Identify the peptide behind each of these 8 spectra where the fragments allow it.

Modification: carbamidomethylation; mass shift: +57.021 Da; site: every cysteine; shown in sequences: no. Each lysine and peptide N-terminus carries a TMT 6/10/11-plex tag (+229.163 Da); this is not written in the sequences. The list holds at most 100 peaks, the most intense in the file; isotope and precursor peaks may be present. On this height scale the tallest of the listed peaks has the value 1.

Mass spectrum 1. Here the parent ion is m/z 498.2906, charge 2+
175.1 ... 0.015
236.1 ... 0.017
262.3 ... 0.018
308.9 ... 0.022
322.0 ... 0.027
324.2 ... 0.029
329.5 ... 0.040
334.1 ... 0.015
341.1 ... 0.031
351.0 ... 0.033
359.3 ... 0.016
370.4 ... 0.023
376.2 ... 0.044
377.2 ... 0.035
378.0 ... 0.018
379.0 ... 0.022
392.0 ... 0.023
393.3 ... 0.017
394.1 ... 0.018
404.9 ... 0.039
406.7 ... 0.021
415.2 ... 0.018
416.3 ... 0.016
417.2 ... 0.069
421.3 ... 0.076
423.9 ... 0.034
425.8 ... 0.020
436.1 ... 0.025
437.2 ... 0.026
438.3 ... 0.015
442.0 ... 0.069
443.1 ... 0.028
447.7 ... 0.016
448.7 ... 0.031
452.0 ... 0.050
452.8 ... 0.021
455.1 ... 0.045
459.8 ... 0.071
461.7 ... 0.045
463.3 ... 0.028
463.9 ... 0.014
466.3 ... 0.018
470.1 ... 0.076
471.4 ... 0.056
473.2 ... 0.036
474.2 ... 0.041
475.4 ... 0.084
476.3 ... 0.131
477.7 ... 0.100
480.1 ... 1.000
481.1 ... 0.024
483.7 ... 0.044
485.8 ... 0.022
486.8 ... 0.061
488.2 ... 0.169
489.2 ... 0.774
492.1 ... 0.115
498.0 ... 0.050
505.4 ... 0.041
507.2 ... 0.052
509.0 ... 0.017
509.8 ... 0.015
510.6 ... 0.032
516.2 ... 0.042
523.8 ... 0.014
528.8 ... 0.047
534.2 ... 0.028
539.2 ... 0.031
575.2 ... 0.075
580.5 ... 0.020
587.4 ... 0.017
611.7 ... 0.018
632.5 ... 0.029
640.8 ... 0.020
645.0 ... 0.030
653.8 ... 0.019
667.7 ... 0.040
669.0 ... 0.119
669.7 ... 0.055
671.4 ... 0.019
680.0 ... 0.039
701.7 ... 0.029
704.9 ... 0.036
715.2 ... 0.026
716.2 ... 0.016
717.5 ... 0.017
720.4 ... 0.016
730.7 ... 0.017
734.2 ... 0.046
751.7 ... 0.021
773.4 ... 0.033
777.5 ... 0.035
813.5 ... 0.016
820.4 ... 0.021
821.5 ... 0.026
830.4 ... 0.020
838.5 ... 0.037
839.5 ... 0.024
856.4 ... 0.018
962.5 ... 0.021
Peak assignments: 324.2 y3+, 421.3 y4+, 476.3 b2+, 773.4 b5+, 830.4 b6+, 489.2 precursor-H2O++
Likeliest peptide: VFVPTGF 50%

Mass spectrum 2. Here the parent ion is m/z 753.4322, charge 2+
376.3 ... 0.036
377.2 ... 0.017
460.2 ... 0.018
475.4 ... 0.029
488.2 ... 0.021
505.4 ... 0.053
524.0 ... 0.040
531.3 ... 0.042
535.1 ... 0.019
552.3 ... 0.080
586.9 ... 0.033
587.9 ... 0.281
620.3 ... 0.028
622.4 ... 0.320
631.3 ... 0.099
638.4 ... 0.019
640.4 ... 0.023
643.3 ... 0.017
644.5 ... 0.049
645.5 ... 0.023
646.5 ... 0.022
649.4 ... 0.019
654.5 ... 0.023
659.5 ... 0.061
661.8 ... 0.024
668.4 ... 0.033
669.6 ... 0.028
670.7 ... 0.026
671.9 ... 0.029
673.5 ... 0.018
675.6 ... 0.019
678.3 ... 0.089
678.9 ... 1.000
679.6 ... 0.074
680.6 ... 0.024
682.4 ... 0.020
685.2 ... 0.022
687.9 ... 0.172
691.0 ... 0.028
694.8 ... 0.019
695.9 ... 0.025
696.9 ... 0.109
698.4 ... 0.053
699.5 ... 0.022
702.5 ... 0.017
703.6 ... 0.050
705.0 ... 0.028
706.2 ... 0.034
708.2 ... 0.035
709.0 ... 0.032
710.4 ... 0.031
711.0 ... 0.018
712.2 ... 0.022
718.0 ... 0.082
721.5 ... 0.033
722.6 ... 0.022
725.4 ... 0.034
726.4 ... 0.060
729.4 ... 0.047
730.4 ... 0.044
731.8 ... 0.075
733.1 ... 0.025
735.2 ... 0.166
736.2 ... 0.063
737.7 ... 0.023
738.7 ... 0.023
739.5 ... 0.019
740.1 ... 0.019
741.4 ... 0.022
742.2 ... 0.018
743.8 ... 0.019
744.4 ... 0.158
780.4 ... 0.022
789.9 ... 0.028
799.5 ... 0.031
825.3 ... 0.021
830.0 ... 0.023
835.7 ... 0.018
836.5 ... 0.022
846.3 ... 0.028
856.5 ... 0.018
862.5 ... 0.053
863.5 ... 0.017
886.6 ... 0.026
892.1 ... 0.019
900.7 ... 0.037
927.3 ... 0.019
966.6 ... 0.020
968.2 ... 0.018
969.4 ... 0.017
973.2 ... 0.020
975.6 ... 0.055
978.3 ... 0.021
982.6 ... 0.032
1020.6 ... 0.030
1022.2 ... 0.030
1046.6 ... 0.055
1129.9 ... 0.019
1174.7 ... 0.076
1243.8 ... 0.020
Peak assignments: 531.3 y6+, 982.6 y11+, 862.5 b6+, 975.6 b7+, 1046.6 b8+, 1174.7 b10+, 721.5 a5+, 744.4 precursor-H2O++, 863.5 b6+ iso1
Likeliest peptide: FM[Oxidation]PAGLIAGASLL 80%

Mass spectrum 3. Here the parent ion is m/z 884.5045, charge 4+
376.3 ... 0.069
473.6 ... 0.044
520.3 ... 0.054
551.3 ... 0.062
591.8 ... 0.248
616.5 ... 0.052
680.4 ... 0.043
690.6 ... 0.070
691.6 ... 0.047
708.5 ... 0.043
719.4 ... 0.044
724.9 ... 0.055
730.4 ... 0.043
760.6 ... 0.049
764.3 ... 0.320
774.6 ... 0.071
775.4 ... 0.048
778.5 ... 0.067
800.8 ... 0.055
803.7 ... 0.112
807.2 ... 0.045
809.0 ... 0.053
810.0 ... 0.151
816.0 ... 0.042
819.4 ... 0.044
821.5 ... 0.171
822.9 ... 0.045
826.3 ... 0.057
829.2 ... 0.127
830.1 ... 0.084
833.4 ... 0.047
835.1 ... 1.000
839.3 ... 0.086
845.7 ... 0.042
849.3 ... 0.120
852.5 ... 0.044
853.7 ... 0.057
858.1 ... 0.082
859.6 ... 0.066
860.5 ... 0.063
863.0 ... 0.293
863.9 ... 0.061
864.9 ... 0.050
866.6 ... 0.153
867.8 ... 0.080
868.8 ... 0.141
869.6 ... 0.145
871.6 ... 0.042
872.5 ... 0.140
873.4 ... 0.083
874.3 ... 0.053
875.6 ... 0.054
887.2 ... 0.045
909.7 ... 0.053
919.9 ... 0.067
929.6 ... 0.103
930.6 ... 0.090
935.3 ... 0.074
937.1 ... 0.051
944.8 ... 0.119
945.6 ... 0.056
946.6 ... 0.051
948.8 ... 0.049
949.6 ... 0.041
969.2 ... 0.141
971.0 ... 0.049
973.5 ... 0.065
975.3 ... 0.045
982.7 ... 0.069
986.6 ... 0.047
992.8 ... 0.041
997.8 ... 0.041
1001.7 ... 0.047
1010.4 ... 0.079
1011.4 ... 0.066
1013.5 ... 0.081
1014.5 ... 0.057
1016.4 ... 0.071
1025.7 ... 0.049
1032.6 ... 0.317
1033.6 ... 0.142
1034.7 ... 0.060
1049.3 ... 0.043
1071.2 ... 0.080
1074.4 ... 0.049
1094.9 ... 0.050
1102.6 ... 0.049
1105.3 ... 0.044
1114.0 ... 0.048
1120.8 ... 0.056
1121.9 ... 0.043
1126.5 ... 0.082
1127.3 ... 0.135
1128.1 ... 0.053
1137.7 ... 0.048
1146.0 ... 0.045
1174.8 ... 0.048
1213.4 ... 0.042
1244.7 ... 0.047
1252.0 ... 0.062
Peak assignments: 376.3 y1+, 719.4 y4+, 929.6 y6+, 944.8 y10++, 764.3 y14+++, 835.1 y16+++, 616.5 b3+, 1032.6 b7+, 1244.7 b9+, 872.5 b14-H2O++, 1033.6 b7+ iso1
Likeliest peptide: CLLTTVDPDTGIMDKKEPLETLK selected as M+1 99%
Chemical formula: C145[13C]16H273N31[15N]4O47S2 | Share of listed intensity explained: 27% | Bond coverage: 7 of 22 | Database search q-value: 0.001

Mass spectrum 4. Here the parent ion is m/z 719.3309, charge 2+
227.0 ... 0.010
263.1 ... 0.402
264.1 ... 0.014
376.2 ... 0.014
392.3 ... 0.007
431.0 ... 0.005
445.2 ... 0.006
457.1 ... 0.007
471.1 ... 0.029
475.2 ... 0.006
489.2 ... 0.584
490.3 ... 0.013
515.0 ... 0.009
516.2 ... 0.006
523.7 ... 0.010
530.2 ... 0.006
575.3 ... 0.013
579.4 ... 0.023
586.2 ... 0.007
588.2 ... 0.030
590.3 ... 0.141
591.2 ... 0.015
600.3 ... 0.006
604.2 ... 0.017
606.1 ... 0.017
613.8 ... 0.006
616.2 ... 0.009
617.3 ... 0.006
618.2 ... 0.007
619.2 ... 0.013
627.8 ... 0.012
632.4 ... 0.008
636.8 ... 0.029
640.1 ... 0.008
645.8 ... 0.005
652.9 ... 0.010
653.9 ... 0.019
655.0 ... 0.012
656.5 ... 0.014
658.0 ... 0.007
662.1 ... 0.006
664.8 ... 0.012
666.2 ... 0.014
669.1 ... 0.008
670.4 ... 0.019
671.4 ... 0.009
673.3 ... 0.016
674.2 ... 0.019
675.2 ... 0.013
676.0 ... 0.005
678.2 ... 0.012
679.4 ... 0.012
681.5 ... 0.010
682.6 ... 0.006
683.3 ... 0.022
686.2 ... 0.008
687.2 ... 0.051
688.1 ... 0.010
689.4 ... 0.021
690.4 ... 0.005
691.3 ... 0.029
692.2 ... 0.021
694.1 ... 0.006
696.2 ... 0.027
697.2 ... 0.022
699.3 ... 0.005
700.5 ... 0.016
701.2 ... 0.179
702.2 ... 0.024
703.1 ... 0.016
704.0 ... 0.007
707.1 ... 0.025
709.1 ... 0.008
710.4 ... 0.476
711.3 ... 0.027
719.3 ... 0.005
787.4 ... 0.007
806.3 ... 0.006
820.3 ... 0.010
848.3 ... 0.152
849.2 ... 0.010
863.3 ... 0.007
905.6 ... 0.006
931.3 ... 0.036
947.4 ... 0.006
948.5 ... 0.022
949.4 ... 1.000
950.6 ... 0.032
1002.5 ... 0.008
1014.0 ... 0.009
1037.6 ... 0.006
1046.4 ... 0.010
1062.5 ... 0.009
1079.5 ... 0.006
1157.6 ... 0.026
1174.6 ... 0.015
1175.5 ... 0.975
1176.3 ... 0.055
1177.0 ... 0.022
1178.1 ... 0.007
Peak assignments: 263.1 y2+, 489.2 y4+, 590.3 y5+, 848.3 b6+, 949.4 b7+, 1175.5 b9+, 471.1 y4-H2O+, 931.3 b7-H2O+, 1157.6 b9-H2O+, 691.3 a5+, 701.2 y6-H2O+ or b5-H2O+, 710.4 precursor-H2O++, 490.3 y4+ iso1, 591.2 y5+ iso1, 849.2 b6+ iso1
Likeliest peptide: ETDGSETPEPF 99%
Chemical formula: C59[13C]4H93N12[15N]O25 | Share of listed intensity explained: 79% | Bond coverage: 3 of 10 | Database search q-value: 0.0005 | Peptide ends: one end was not made by the enzyme

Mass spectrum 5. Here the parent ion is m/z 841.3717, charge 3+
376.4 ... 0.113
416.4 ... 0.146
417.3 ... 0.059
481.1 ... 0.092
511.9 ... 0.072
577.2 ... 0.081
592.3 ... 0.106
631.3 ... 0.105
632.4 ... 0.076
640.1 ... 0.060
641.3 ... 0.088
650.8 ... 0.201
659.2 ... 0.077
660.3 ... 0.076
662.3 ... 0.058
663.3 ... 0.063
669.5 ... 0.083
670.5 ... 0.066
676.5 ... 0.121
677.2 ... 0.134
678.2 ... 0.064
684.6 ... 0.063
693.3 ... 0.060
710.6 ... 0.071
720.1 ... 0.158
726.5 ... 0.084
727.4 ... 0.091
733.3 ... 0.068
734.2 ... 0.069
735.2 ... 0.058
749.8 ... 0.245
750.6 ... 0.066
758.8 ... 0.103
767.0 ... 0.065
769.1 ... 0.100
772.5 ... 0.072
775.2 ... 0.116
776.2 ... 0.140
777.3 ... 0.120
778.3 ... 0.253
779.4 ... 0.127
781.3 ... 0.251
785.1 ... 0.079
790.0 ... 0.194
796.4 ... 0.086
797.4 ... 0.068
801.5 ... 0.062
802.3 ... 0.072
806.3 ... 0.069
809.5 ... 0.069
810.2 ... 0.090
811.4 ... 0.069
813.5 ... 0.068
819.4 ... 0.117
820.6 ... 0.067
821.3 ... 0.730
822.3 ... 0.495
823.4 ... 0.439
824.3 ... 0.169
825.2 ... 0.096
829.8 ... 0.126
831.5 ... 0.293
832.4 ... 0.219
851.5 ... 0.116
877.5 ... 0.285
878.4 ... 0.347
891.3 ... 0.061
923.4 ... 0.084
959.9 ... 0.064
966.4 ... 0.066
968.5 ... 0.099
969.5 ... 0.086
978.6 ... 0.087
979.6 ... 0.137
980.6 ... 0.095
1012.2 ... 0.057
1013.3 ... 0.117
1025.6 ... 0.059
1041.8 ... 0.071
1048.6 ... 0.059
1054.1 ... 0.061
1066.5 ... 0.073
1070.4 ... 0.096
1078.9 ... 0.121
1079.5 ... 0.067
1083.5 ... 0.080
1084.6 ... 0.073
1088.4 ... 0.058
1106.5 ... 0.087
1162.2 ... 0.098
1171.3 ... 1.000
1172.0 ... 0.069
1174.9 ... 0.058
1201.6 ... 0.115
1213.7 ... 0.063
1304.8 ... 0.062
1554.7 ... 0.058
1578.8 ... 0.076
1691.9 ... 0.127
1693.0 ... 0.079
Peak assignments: 577.2 y4+, 821.3 y6+, 968.5 y7+, 1083.5 y8+, 772.5 y12++, 631.3 b4+, 778.3 b5+, 877.5 b6+, 978.6 b7+, 720.1 b11++, 779.4 b5+ iso1, 822.3 y6+ iso1
Likeliest peptide: ACGLFVTSDEEDFPFHEEY selected as M+1 99%
Chemical formula: C111[13C]4H158N23[15N]O38S | Share of listed intensity explained: 21% | Bond coverage: 8 of 18 | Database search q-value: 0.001

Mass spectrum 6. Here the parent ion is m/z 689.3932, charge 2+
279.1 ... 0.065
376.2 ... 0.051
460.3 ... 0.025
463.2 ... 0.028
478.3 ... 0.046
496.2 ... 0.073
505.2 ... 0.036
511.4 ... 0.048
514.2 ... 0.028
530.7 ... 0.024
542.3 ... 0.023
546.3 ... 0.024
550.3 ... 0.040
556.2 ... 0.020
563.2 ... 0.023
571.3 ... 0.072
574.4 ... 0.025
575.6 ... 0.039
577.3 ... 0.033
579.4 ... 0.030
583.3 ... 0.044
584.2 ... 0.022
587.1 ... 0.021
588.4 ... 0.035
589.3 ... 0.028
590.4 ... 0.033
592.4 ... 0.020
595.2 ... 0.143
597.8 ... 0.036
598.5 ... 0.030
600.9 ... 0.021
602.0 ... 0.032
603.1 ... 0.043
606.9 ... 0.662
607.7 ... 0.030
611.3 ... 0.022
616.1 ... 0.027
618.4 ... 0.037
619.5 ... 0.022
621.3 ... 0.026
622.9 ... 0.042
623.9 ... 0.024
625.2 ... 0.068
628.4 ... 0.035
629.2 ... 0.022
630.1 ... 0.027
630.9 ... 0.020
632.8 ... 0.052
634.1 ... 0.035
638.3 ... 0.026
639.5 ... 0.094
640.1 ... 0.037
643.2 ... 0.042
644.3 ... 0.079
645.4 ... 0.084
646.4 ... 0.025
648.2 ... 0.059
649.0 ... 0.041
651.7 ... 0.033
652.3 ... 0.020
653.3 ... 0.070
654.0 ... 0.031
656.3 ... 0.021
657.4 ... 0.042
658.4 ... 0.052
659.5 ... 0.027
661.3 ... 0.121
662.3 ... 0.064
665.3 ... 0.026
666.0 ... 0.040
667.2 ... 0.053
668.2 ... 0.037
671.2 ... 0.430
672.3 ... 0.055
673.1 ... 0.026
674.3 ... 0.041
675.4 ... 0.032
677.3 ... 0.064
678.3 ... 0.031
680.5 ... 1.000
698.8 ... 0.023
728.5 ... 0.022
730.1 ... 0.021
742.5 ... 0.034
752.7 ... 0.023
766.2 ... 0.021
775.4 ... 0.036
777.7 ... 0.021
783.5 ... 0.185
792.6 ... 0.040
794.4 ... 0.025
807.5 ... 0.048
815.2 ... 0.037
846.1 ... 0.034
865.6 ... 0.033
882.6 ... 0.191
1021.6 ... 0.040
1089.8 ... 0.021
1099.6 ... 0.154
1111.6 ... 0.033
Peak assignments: 496.2 y4+, 595.2 y5+, 571.3 b3+, 783.5 b5+, 882.6 b6+, 1111.6 b8+, 577.3 y5-H2O+, 677.3 y6-NH3+, 680.5 precursor-H2O++, 678.3 y6-NH3+ iso1
Likeliest peptide: DIILVVDNTF 45%

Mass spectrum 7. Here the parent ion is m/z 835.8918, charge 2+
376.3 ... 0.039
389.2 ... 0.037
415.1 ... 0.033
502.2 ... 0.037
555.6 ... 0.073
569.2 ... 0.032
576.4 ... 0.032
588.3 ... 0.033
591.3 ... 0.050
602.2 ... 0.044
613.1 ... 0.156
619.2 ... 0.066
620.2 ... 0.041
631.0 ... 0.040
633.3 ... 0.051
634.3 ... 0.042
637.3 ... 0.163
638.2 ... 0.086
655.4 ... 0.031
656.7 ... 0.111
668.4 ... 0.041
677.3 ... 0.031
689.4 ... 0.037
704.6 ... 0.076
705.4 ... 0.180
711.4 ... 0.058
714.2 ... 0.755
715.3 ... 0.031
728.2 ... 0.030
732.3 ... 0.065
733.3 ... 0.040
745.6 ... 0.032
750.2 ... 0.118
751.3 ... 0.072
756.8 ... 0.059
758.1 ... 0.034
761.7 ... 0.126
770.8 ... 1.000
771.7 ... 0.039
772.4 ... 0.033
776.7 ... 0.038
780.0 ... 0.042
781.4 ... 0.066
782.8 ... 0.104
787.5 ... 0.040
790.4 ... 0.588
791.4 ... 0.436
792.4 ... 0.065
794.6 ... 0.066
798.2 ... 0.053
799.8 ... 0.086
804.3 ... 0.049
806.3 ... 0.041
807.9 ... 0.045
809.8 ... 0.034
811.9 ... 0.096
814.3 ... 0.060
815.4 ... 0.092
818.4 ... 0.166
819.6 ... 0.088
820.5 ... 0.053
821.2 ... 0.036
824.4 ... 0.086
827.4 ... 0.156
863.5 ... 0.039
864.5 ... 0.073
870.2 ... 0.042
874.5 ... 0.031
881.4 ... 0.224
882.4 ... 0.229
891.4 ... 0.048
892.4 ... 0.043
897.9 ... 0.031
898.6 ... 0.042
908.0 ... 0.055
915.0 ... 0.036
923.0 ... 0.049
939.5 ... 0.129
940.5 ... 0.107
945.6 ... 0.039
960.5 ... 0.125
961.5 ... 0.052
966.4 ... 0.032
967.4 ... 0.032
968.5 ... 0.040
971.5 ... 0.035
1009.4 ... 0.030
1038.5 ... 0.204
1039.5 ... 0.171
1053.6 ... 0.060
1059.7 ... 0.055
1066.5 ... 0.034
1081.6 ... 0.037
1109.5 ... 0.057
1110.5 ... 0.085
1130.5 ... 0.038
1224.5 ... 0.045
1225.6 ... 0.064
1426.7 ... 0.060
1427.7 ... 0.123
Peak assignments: 633.3 y6+, 881.4 y8+, 576.4 b3+, 677.3 b4+, 790.4 b5+, 891.4 b6+, 1038.5 b7+, 1109.5 b8+, 1224.5 b9+, 1426.7 b11+, 772.4 b5-H2O+, 1039.5 b7+ iso1
Likeliest peptide: ADCTITM[Oxidation]ADSDLL 90%
Chemical formula: C65[13C]4H116N15[15N]O27S2 | Share of listed intensity explained: 17% | Bond coverage: 8 of 12 | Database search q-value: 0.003 | Peptide ends: one end was not made by the enzyme

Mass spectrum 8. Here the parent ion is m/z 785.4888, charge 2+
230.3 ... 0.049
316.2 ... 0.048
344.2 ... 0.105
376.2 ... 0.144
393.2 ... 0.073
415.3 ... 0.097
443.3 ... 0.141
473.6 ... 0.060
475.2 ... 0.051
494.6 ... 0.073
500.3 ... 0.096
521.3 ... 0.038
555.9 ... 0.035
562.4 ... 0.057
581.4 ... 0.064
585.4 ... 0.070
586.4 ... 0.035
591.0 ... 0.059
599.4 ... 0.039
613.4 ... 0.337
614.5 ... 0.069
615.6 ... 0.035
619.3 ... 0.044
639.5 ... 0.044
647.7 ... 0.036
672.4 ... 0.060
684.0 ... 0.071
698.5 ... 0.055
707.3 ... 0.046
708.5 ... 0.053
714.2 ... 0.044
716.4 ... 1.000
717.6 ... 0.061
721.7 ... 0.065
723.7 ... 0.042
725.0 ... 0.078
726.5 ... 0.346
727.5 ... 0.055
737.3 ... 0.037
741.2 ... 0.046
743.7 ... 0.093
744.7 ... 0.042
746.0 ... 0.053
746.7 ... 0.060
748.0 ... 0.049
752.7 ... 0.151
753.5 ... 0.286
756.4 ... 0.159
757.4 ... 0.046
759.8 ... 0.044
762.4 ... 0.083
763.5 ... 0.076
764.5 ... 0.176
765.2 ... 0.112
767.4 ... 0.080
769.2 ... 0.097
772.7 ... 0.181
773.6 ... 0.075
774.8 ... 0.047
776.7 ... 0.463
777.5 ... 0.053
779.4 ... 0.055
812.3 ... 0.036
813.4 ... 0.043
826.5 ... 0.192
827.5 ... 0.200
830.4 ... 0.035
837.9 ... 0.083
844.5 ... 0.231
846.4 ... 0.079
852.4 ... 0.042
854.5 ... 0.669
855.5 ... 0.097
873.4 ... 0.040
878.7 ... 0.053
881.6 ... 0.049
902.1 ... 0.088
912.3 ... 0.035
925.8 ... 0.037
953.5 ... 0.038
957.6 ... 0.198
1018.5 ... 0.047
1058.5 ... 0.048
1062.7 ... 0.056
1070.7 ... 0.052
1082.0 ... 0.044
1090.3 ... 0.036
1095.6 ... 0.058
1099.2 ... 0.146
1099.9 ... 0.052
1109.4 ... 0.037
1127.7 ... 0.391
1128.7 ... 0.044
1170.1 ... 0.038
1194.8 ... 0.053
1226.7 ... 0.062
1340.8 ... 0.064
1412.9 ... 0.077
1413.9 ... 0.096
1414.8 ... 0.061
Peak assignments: 376.2 y1+, 475.2 y2+, 562.4 y3+, 619.3 y4+, 716.4 y5+, 844.5 y6+, 957.6 y7+, 1070.7 y8+, 1127.7 y9+, 1226.7 y10+, 344.2 b1+, 443.3 b2+, 500.3 b3+, 613.4 b4+, 726.5 b5+, 854.5 b6+, 1095.6 b9+, 1194.8 b10+, 827.5 y6-NH3+, 708.5 b5-H2O+, 316.2 a1+, 415.3 a2+, 585.4 a4+, 826.5 y6-H2O+ or a6+, 776.7 precursor-H2O++, 614.5 b4+ iso1, 717.6 y5+ iso1, 727.5 b5+ iso1, 855.5 b6+ iso1, 1128.7 y9+ iso1
Likeliest peptide: NVGLIQPGSVK 99%
Chemical formula: C65[13C]8H126N16[15N]2O19 | Share of listed intensity explained: 54% | Bond coverage: 10 of 10 | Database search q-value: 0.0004 | Peptide ends: one end was not made by the enzyme

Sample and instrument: Organism: Rattus norvegicus. Rats were fed a choline-deficient L-amino acid-defined (CDAA) diet with cholesterol to induce NASH or a choline-supplemented (CSAA) control diet, and liver and plasma were profiled by TMT proteomics at 12 weeks to find fibrosis-predictive plasma biomarkers. Healthy and diseased animals were distributed equally across TMT plexes, and the results were integrated with liver RNA-Seq and histology. The proteins underwent trypsin digestion. Instrument: Orbitrap Fusion Lumos (fragmentation by CID). Expect fragment mass errors of up to 0.5 m/z.